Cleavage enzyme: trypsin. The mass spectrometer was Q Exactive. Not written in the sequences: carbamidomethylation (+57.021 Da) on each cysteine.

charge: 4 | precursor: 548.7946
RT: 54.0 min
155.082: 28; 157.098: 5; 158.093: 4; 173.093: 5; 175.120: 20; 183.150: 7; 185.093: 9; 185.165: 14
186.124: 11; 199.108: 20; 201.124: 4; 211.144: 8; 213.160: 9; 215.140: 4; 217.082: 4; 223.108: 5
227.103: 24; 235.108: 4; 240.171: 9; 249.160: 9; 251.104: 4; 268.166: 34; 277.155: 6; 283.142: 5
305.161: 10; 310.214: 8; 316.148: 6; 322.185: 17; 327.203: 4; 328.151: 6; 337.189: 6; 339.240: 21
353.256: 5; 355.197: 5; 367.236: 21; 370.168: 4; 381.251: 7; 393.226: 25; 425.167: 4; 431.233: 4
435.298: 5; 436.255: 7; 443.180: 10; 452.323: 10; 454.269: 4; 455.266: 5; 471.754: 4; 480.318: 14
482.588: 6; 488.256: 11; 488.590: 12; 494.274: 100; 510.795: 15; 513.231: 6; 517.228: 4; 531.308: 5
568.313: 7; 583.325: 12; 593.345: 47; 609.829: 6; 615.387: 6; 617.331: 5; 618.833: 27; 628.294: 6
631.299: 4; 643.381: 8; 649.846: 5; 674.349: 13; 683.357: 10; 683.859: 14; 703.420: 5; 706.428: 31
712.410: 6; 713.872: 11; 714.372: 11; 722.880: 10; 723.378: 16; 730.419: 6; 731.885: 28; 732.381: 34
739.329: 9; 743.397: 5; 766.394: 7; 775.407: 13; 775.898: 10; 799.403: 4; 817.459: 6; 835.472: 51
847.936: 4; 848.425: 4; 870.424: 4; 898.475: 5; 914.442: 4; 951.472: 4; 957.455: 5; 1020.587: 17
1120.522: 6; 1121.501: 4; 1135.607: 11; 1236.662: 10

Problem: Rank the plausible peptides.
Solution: GPLVIYSPETDGKELVTAFR (99%)

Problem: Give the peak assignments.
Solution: 155.082 is b2, 157.098 is internal SP-CO, 158.093 is y1-NH3, 173.093 is internal TA, 175.120 is y1, 183.150 is internal PL-CO, 185.093 is internal SP, 185.165 is internal LV-CO, 186.124 is internal GK, 199.108 is internal PE-CO, 201.124 is internal VT, 211.144 is internal PL, 213.160 is internal LV, 217.082 is internal TD, 223.108 is internal YS-CO, 227.103 is internal PE, 240.171 is a3, 249.160 is internal IY-CO, 251.104 is internal YS, 268.166 is b3, 277.155 is internal IY, 305.161 is y2-NH3, 310.214 is internal PLV, 322.185 is y2, 328.151 is internal PET, 339.240 is a4, 367.236 is b4, 393.226 is y3, 443.180 is internal PETD, 452.323 is a5, 480.318 is b5, 488.256 is y13+++, 488.590 is y13+++ isotope, 494.274 is y4, 510.795 is y9++, 568.313 is y10++, 593.345 is y5, 609.829 is y11-H2O++, 615.387 is a6, 618.833 is y11++, 628.294 is internal PETDGK, 643.381 is b6, 674.349 is y12-H2O++, 683.357 is y12++, 683.859 is y12++ isotope, 706.428 is y6, 712.410 is b7-H2O, 722.880 is y13-H2O++, 723.378 is y13-NH3++, 730.419 is b7, 731.885 is y13++, 732.381 is y13++ isotope, 766.394 is y14-H2O++, 775.407 is y14++, 817.459 is y7-H2O, 835.472 is y7, 847.936 is y15-H2O++, 848.425 is y15-NH3++, 1020.587 is y9, 1135.607 is y10, 1236.662 is y11

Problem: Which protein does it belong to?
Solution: Large ribosomal subunit protein uL4 C-terminal domain-containing protein (MDCFG202_LOCUS206396, A0A9N8NJJ1, Gibberella zeae), residues 1290 to 1309; it is shared, with other genes numbering 1.